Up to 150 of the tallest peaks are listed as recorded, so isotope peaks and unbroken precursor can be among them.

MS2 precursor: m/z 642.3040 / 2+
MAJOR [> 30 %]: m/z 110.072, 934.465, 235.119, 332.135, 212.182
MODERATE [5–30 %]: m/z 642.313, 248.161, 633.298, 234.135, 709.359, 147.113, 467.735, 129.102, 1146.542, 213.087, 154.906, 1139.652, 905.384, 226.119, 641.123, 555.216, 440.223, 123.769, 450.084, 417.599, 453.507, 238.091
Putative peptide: HPDPQFEGQTK
Est. probability: 99%
Could also be: n/a
Theoretical neutral mass: 1282.5942 Da; Precursor error: -0.6 ppm; Intensity explained: 69%; Protein: DNA gyrase subunit B (gyrB, P05652); Protein positions: 331-341; Organism: Bacillus subtilis; Order not fixed by the main ion series: P4-Q9
Explained peaks:
imm H: 110.07
y1-H2O: 129.10
y1: 147.11
int PD: 213.09
int PQ: 226.12
b2: 235.12
y2: 248.16
b3-H2O: 332.14
y8^2: 467.74
prec-H2O^2: 633.30
y8: 934.47
y10: 1146.54

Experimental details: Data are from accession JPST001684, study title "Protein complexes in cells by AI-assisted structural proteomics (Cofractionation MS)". Biological source: Bacillus subtilis subsp. subtilis str. 168. Sample details: strain: 168. Protein digestion was performed with trypsin. The mass spectrometer used for acquisition was Q Exactive.